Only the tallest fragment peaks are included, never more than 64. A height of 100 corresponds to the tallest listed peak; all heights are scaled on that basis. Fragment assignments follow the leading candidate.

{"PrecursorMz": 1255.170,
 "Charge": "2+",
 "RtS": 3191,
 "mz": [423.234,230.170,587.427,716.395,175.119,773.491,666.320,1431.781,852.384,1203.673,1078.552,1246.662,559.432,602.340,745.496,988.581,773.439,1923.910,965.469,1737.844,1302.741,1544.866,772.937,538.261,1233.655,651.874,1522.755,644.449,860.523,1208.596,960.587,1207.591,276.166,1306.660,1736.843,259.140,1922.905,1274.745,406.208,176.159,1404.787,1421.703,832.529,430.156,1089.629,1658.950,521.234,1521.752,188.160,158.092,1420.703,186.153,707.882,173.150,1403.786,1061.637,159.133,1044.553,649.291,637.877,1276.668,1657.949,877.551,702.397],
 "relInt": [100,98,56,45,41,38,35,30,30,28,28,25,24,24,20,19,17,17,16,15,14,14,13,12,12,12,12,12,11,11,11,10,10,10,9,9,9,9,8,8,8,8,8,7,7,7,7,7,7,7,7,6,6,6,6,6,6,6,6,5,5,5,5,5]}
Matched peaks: y1 = 175.119, y2 = 276.166, y3 = 423.234, y4 = 538.261, y5 = 666.320, y7 = 852.384, y8 = 965.469, y9 = 1078.552, y10 = 1207.591, y11 = 1306.660, y12 = 1420.703, y13 = 1521.752, y15 = 1736.843, y17 = 1922.905, b1 = 587.427, b2 = 644.449, b3 = 773.491, b4 = 860.523, b5 = 988.581, b6 = 1089.629, b7 = 1203.673, b8 = 1302.741, b9 = 1431.781, b9^2 = 716.395, b10 = 1544.866, b10^2 = 772.937, b11 = 1657.949, y1-17 = 158.092, y2-17 = 259.140, y3-17 = 406.208, y4-17 = 521.234, y5-17 = 649.291, b9-17^2 = 707.882, a1 = 559.432, a3 = 745.496, a4 = 832.529, a5 = 960.587, a6 = 1061.637, a8 = 1274.745, a9 = 1403.786, parent-17^2 = 1246.662, int GEQD = 430.156, intact tag = 230.170, b10^2 iso1 = 773.439, y10 iso1 = 1208.596, a9 iso1 = 1404.787, y12 iso1 = 1421.703, y13 iso1 = 1522.755, b11 iso1 = 1658.950, y15 iso1 = 1737.844, y17 iso1 = 1923.910
Rank 1: (tmt)-K(tmt)GESQTNVEIIGEQDFTR, 0.99
Modified residues: a TMT 6/10/11-plex tag on the N-terminus and a TMT 6/10/11-plex tag on K1
Elemental formula: C102[13C]8H179N27[15N]2O37
Calculated mass: 2508.3226 Da
Bonds covered: 16 of 17
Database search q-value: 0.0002
Protein's organism: Drosophila melanogaster
Precursor neutral mass: 2508.325 Da
Stretches of unproven order: G12-E13

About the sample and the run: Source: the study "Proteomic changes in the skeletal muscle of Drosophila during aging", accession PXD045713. Sample source (organism): Drosophila melanogaster. Sample conditions: run type: fraction series; strain: w1118; material: thorax (skeletal muscle), male; mixed conditions: age 1 week and 8 weeks; fraction: 11. Proteolysis was carried out with trypsin. MS2 spectra: HCD, acquired on Orbitrap Fusion.